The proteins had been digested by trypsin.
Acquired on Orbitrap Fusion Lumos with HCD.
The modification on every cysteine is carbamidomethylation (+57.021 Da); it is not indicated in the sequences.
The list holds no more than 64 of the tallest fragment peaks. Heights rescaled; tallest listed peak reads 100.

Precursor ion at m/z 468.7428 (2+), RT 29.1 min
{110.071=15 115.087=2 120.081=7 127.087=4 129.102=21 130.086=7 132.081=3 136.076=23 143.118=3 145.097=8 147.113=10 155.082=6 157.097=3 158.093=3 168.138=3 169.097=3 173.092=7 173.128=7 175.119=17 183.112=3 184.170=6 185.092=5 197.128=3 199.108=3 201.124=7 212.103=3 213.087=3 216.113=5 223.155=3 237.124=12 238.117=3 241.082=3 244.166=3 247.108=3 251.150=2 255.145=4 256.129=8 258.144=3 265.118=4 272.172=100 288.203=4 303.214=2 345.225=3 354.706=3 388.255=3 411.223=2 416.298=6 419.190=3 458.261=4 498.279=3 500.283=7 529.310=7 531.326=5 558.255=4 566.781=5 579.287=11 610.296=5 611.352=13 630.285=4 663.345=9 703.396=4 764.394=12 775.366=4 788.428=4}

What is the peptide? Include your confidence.
ATTYIDPR (confidence 0.99)

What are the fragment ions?
136.076 imm Y, 145.097 a2, 155.082 b2-H2O, 158.093 y1-NH3, 173.092 b2, 175.119 y1, 185.092 int DP-CO, 213.087 int DP, 237.124 int TY-CO, 247.108 int TY-H2O, 255.145 y2-NH3, 256.129 b3-H2O, 265.118 int TY, 272.172 y2, 419.190 b4-H2O, 500.283 y4, 663.345 y5, 764.394 y6